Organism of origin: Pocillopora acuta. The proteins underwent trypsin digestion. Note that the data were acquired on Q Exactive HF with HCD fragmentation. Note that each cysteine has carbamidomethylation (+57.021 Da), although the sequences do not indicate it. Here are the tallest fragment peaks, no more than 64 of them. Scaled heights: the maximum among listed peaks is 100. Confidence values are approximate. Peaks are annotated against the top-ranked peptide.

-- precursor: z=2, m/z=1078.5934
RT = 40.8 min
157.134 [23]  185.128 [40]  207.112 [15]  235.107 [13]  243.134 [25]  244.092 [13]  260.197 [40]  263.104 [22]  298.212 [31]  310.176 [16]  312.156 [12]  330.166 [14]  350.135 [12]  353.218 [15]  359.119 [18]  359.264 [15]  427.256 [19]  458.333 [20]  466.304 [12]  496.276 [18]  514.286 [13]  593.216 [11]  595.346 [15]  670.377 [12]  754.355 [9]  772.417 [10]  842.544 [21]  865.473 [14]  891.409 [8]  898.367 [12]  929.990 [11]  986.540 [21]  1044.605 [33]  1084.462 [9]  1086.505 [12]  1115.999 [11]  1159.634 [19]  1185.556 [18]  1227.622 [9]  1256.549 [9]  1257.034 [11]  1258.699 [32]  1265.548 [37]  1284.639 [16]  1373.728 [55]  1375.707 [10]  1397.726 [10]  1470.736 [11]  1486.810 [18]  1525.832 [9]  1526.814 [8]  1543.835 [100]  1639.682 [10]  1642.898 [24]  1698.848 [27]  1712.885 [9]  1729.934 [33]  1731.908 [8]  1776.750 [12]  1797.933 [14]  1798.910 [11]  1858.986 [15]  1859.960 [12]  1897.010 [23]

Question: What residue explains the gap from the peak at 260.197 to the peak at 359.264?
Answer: The gap is 99.067, which matches valine (V), residue mass 99.068.

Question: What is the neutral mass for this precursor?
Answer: The value is 2155.172 Da, the product of (m/z − 1.00728) and 2.

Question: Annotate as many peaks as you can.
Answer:
* 157.134 = a2+
* 185.128 = b2+
* 243.134 = internal LE
* 260.197 = y2+
* 298.212 = b3+
* 312.156 = internal LES-H2O
* 330.166 = internal LES
* 359.264 = y3+
* 427.256 = b4+
* 458.333 = y4+
* 496.276 = b5-H2O+
* 514.286 = b5+
* 595.346 = b6-H2O+
* 670.377 = b7+
* 772.417 = y14++
* 842.544 = y7+
* 865.473 = y16++
* 929.990 = y17++
* 986.540 = y18++
* 1044.605 = y9+
* 1159.634 = y10+
* 1258.699 = y11+
* 1373.728 = y12+
* 1470.736 = b14+
* 1486.810 = y13+
* 1525.832 = y14-H2O+
* 1526.814 = y14-NH3+
* 1543.835 = y14+
* 1642.898 = y15+
* 1698.848 = b16+
* 1729.934 = y16+
* 1797.933 = b17+
* 1858.986 = y17+

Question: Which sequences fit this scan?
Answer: AILESVGIDVDSDRLDVVIK
Match probability: 99%

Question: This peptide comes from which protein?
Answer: Large ribosomal subunit protein P2 (pdam_00016913, A0A3M6UKY9, Pocillopora damicornis), residues 25 to 44.